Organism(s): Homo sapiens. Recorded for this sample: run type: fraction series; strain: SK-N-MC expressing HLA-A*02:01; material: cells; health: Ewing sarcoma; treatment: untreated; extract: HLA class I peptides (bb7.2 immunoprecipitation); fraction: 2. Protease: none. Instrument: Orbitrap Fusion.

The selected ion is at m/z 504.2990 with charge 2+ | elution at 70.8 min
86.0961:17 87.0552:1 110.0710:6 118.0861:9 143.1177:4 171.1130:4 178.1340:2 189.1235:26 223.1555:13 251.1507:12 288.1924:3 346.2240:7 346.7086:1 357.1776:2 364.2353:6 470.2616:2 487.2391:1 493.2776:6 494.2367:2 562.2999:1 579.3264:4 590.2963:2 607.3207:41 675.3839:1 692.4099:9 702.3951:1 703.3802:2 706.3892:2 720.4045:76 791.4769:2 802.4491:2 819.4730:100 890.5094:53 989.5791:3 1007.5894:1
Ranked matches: {"HIIENIVAV": "high, 99%"}
Intensity explained: 96%
Cleavages seen: 7 of 8
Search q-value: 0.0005
Order not shown by the fragments: H1-I2
Peak annotations:
86.0961 17 imm. L/I
87.0552 1 imm. N
110.0710 6 imm. H
118.0861 9 y1
143.1177 4 unassigned
171.1130 4 y2-H2O
178.1340 2 unassigned
189.1235 26 y2
223.1555 13 a2
251.1507 12 b2
288.1924 3 y3
346.2240 7 b3-H2O
346.7086 1 unassigned
357.1776 2 internal IEN
364.2353 6 b3
470.2616 2 internal IIEN
487.2391 1 unassigned
493.2776 6 b4
494.2367 2 unassigned
562.2999 1 unassigned
579.3264 4 a5
590.2963 2 b5-NH3
607.3207 41 b5
675.3839 1 unassigned
692.4099 9 a6
702.3951 1 b6-H2O
703.3802 2 b6-NH3
706.3892 2 unassigned
720.4045 76 b6
791.4769 2 a7
802.4491 2 b7-NH3
819.4730 100 b7
890.5094 53 b8
989.5791 3 unassigned
1007.5894 1 precursor